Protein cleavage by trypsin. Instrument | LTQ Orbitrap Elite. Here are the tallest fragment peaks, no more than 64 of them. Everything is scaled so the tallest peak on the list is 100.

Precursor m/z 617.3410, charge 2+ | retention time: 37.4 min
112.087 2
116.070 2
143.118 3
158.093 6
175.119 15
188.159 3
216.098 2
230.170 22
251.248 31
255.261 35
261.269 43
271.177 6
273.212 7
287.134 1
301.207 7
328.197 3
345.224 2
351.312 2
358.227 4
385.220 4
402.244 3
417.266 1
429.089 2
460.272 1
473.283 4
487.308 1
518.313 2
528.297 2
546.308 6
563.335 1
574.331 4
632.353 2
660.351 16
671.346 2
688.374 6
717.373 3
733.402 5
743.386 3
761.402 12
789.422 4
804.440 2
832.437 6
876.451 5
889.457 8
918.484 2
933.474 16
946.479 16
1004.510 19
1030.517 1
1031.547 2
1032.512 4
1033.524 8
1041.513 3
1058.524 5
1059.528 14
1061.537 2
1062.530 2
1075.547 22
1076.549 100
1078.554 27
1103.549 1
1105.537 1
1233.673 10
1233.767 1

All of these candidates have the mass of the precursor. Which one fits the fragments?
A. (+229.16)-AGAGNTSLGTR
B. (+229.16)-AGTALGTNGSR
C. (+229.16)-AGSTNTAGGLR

C, that is, (+229.16)-AGSTNTAGGLR.

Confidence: secure, 99%
Labelled peaks: 112.09 [immonium R-NH3] | 158.09 [y1-NH3] | 175.12 [y1] | 230.17 [intact tag] | 271.18 [y2-NH3] | 273.21 [a1] | 287.13 [int. NTA] | 301.21 [b1] | 328.20 [y3-NH3] | 345.22 [y3] | 358.23 [b2] | 385.22 [y4-NH3] | 402.24 [y4] | 417.27 [a3] | 473.28 [y5] | 518.31 [a4] | 528.30 [b4-H2O] | 546.31 [b4] | 574.33 [y6] | 632.35 [a5] | 660.35 [b5] | 671.35 [y7-NH3] | 688.37 [y7] | 733.40 [a6] | 743.39 [b6-H2O] | 761.40 [b6] | 789.42 [y8] | 804.44 [a7] | 832.44 [b7] | 876.45 [y9] | 889.46 [b8] | 918.48 [a9] | 933.47 [y10] | 946.48 [b9] | 1233.67 [prec]